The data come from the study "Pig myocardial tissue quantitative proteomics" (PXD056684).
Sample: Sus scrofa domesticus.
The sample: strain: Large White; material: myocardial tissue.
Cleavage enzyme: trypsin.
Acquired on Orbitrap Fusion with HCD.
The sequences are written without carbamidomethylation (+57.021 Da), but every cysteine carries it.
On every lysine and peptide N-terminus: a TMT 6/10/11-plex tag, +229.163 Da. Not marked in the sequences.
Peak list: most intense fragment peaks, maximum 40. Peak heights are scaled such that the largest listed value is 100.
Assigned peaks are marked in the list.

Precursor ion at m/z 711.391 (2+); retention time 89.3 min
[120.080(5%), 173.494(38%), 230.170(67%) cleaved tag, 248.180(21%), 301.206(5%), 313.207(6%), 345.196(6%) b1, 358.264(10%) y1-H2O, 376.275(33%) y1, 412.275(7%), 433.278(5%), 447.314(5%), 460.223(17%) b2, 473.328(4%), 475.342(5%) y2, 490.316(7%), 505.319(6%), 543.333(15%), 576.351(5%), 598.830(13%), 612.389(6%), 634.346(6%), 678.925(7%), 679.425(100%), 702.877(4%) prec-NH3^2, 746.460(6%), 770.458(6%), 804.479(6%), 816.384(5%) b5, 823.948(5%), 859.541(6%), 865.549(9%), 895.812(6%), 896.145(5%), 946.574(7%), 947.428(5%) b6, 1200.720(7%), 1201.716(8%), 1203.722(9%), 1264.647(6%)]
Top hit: DDIENMVK - firm
Modified residues: only the fixed ones
Cleavages seen: 5 of 7
Residues the ladder does not order: I3-N5